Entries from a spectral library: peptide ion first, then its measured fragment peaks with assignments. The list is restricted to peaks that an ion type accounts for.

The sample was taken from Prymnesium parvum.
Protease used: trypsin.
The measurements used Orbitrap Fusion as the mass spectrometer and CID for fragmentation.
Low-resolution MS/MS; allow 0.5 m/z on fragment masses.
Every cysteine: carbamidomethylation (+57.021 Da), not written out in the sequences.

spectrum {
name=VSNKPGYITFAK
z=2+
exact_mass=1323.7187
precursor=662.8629
(411.25; 48) b4-H2O
(429.34; 33) b4
(466.27; 39) y4
(569.90; 67) y10²⁺
(613.36; 56) y11²⁺
(653.84; 365) parent-H2O²⁺
(878.58; 48) y8-H2O
(896.54; 999) y8
(960.60; 30) b9
(1024.71; 30) y9
(1107.61; 49) b10
(1178.66; 40) b11
}
Chance of being right: 0.99

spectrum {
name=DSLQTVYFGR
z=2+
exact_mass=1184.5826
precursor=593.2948
(232.17; 129) y2
(298.16; 165) b3-H2O
(316.21; 60) b3
(379.24; 307) y3
(380.10; 40) y3 isotope
(435.76; 38) y7²⁺
(444.17; 150) b4
(445.20; 34) b4 isotope
(492.37; 130) y8²⁺
(542.26; 999) y4
(543.25; 281) y4 isotope
(545.28; 110) b5
(546.26; 33) b5 isotope
(584.30; 613) parent-H2O²⁺
(626.32; 363) b6-H2O
(641.35; 219) y5
(642.47; 70) y5 isotope
(644.37; 373) b6
(645.28; 92) b6 isotope
(742.39; 361) y6
(743.36; 132) y6 isotope
(789.43; 75) b7-H2O
(807.42; 108) b7
(808.34; 50) b7 isotope
(870.45; 171) y7
(871.47; 102) y7 isotope
(954.45; 51) b8
(955.53; 37) b8 isotope
}
Chance of being right: 0.99

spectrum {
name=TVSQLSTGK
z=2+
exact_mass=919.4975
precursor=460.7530
(147.14; 41) y1
(173.18; 362) a2
(201.15; 316) b2
(260.21; 158) a3
(375.18; 70) y4-NH3
(392.25; 68) y4
(416.30; 40) b4
(451.81; 469) parent-H2O²⁺
(505.32; 34) y5
(702.46; 28) y7-H2O
(720.48; 999) y7
}
Chance of being right: 0.95

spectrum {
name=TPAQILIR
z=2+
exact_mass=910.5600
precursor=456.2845
(175.13; 61) y1
(199.20; 164) b2
(288.19; 48) y2
(398.17; 54) b4
(401.33; 73) y3
(405.80; 107) y7²⁺
(447.28; 999) parent-H2O²⁺
(511.32; 55) b5
(514.38; 108) y4
(515.35; 41) y4 isotope
(642.50; 77) y5
(713.48; 115) y6
(714.63; 31) y6 isotope
}
Chance of being right: 0.99